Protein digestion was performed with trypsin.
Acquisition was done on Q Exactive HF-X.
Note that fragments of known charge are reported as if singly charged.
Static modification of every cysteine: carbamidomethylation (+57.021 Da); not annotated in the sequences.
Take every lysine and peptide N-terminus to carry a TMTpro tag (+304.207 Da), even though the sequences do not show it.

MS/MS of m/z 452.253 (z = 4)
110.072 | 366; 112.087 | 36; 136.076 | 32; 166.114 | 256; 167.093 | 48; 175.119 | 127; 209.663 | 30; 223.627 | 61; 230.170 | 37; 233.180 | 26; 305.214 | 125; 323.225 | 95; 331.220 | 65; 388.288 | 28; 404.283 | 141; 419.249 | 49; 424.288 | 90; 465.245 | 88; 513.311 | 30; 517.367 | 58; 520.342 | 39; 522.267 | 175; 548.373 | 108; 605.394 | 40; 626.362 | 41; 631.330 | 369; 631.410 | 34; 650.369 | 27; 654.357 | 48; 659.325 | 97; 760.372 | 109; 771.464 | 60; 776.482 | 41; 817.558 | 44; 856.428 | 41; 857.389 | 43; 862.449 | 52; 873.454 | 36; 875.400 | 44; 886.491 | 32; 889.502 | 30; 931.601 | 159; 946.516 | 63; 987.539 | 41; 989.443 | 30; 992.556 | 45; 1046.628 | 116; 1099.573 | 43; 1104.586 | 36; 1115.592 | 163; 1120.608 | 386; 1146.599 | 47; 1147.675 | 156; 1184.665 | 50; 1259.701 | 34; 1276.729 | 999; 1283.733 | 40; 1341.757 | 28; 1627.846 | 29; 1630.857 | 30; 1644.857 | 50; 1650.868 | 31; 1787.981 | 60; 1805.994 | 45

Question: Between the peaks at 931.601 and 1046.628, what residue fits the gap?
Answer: The residue mass of asparagine (N) with deamidation is 115.027, which matches the gap of 115.027.

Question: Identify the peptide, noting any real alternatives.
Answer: {"CGHTN(+0.98)NLRPK": 0.99}

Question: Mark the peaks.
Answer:
immonium H: 110.072
immonium R-NH3: 112.087
tag ion: 305.214
b(1): 465.245
b(2): 522.267
y(2): 548.373
a(3): 631.330
b(3): 659.325
b(4): 760.372
y(4): 817.558
b(5)-H2O: 857.389
b(5): 875.400
y(5): 931.601
b(6): 989.443
y(6): 1046.628
y(7): 1147.675
y(9): 1341.757
precursor: 1805.994